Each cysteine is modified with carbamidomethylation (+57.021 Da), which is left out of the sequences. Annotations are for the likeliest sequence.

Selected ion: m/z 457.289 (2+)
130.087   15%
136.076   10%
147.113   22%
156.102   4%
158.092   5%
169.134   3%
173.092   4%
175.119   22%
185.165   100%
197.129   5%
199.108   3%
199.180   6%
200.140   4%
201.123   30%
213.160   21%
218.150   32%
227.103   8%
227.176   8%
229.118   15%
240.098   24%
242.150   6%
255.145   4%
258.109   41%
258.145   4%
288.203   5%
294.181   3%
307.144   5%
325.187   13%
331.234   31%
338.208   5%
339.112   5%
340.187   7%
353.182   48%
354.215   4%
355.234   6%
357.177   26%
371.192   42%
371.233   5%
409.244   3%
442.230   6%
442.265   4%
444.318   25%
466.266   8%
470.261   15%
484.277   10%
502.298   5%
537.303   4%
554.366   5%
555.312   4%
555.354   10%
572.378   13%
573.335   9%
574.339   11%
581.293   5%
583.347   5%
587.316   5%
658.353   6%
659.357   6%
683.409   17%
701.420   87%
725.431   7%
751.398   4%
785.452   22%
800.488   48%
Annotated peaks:
- y1 +K, 147.11
- y2 +A, 218.15
- y3 +L, 331.23
- y4 +L, 444.32
- y5 +Q, 572.38
- y6 +E, 701.42
- y7 +V, 800.49
- b2 +IV, 213.16
- b4 +EQ, 470.26
- b5 +L, 583.35
- y1-NH3, 130.09
- y2-H2O, 200.14
- y2-NH3, 201.12
- y5-NH3, 555.35
- y6-H2O, 683.41
- a2, 185.17
- a4, 442.27
- int. LL-CO, 199.18
- int. LL, 227.18
- int. VE, 229.12
- int. EQ-H2O, 240.10
- int. QL, 242.15
- int. EQ, 258.11
- int. EQL-H2O, 353.18
- int. QLL, 355.23
- int. VEQ, 357.18
- int. EQL, 371.19
- int. EQLL, 484.28
Call: IVEQLLAK
Chance of being right: 0.99
Other possibilities: n/a
Explained intensity: 75%; Backbone bonds with an ion: 7 of 7; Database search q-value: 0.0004; Protein match: NAD(P)-binding domain-containing protein (KK1_028635, A0A151S4C2); Residues: 72-79; Residues the ladder does not order: none

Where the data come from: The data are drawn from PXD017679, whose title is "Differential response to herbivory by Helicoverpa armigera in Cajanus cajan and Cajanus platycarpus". Sample origin: Cajanus cajan. Conditions of this sample: material: leaf. Digestion of the proteins employed trypsin. Instrument used: Q Exactive HF.